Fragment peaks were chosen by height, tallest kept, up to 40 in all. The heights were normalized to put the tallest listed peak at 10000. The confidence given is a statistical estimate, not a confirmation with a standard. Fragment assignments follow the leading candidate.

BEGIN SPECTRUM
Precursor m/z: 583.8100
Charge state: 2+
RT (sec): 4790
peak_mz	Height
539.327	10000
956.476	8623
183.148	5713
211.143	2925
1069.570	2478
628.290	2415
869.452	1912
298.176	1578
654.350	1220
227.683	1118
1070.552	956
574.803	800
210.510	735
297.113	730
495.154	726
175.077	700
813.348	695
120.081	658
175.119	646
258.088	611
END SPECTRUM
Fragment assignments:
175.12  y1 +R
539.33  y5
654.35  y6 +D
869.45  y8 +SQ
956.48  y9 +S
1069.57  y10 +L
211.14  b2 +PL
298.18  b3 +S
628.29  b6 +SQD
183.15  a2
574.80  p-H2O 2+
Matches: {"PLSSQDPAPVR": "confident"}
Mods: none
Elemental formula: C50H83N15O17
Matched intensity: 85%
Bonds covered: 6 of 10
Species: Homo sapiens
Specificity: one end was not made by the enzyme

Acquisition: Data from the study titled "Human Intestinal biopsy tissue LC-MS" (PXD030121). The sample was sourced from Homo sapiens. The protein sample was treated with trypsin for digestion. Fragmentation was carried out by HCD, with Orbitrap Exploris 480 as the instrument.